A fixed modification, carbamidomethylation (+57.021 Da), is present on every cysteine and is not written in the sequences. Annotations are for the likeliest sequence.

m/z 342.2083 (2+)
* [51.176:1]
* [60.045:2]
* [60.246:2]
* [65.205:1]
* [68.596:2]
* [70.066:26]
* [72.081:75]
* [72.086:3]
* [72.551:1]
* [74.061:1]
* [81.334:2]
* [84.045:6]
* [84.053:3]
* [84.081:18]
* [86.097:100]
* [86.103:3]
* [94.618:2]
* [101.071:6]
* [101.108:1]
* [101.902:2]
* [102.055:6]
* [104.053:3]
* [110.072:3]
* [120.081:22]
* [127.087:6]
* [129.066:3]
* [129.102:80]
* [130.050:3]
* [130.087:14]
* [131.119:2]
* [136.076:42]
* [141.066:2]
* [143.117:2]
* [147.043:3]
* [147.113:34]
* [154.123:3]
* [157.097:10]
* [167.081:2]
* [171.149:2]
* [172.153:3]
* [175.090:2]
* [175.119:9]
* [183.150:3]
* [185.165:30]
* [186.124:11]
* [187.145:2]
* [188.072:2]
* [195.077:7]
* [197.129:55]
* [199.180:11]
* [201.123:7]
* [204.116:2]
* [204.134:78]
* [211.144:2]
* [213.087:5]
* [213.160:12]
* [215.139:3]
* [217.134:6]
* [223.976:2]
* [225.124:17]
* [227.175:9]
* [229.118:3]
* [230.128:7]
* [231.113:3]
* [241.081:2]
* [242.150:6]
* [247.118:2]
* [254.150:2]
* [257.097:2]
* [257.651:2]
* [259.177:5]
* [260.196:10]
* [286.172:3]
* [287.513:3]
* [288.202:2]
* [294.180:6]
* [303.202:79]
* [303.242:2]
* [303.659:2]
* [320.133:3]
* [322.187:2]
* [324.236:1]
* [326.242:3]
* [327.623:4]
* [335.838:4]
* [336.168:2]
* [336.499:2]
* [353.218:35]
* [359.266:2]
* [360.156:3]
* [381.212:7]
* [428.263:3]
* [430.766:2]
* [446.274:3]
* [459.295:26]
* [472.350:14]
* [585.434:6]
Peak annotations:
- 86.097: immonium L/I
- 129.102: y1-H2O
- 303.202: y3
- 204.134: y2
- 72.081: immonium V
- 197.129: a2
- 353.218: a4
- 147.113: y1
- 459.295: y5
- 84.081: immonium K-NH3
- 225.124: b2
- 130.087: y1-NH3
- 186.124: y2-H2O
- 157.097: internal GV
- 381.212: b4
- 101.071: immonium Q
- 84.045: a1
- 254.150: a3
- 101.108: immonium K
Proposed peptide: [-17.0265]-QLGVVGK
P(correct): 85%
Mods: cyclisation to pyroglutamate on the N-terminus | Theoretical neutral mass: 682.4014 Da | Precursor mass error: +1.0 ppm | Explained intensity: 63% | Backbone bonds with an ion: 4 of 6 | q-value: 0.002 | Protein: Cytoplasmic aconitate hydratase (PSYICH_LOCUS13773, A0A9P0DBD9) | Protein's organism: Psylliodes chrysocephalus | Precursor neutral mass: 682.402 Da | Residues the ladder does not order: Q1-L2, G3-V4

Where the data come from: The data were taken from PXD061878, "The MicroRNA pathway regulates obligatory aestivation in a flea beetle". Organism: Psylliodes chrysocephalus. Digestion protease: trypsin. Instrument used: Q Exactive. Fragmentation used: HCD.